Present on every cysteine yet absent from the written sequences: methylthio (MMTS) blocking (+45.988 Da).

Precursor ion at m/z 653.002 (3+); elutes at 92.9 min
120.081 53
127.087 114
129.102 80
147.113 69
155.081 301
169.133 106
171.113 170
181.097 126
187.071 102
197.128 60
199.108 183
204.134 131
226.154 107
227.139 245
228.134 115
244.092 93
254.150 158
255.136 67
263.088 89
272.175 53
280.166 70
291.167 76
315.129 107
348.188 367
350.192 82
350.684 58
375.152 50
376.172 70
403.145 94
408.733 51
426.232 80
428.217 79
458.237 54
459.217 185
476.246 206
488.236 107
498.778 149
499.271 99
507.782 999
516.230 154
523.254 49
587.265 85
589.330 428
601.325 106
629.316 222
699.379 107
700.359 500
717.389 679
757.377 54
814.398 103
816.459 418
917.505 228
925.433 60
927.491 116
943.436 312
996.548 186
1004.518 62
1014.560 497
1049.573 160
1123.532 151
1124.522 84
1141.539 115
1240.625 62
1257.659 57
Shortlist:
#1 GPVCLLAGGEPTVQLQGSGK [99%]
Modifications: only the fixed ones
Cleavages seen: 18 of 19
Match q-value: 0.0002
Protein: Glycerate kinase (Glyctk, Q0VGK3)
Position in protein: 400-419
Protein's organism: Rattus norvegicus
Neutral mass: 1955.984 Da
Residues whose order the peaks leave open: G1-P2
Labelled peaks:
120.081 53 ?
127.087 114 a2
129.102 80 y1-H2O
147.113 69 y1
155.081 301 b2
169.133 106 internal-PV-CO
171.113 170 internal-PT-CO
181.097 126 internal-PT-H2O
187.071 102 internal-GE
197.128 60 internal-PV
199.108 183 internal-PT
204.134 131 y2
226.154 107 a3
227.139 245 ?
228.134 115 internal-VQ
244.092 93 internal-GGE
254.150 158 b3
255.136 67 ?
263.088 89 internal-CL
272.175 53 ?
280.166 70 ?
291.167 76 y3
315.129 107 internal-AGGE
348.188 367 y4
350.192 82 y7-H2O++
350.684 58 y7-NH3++
375.152 50 a4
376.172 70 internal-CLL
403.145 94 b4
408.733 51 y8++
426.232 80 internal-PTVQ
428.217 79 ?
458.237 54 y5-H2O
459.217 185 y5-NH3
476.246 206 y5
488.236 107 a5
498.778 149 y10-H2O++
499.271 99 y10-NH3++
507.782 999 y10++
516.230 154 b5
523.254 49 ?
587.265 85 ?
589.330 428 y6
601.325 106 ?
629.316 222 b6
699.379 107 y7-H2O
700.359 500 b7
717.389 679 y7
757.377 54 b8
814.398 103 b9
816.459 418 y8
917.505 228 y9
925.433 60 b10-H2O
927.491 116 ?
943.436 312 b10
996.548 186 y10-H2O
1004.518 62 ?
1014.560 497 y10
1049.573 160 ?
1123.532 151 b12-H2O
1124.522 84 ?
1141.539 115 b12
1240.625 62 ?
1257.659 57 ?

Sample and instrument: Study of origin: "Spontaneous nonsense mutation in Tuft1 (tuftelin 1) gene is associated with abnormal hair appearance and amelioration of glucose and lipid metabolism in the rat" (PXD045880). Sample organism: Rattus norvegicus. Sample conditions: strain: BXH6 recombinant inbred; material: liver; genotype: Tuft1 nonsense mutant. Digestion: trypsin. MS instrument: Orbitrap Exploris 480 | fragmentation: HCD.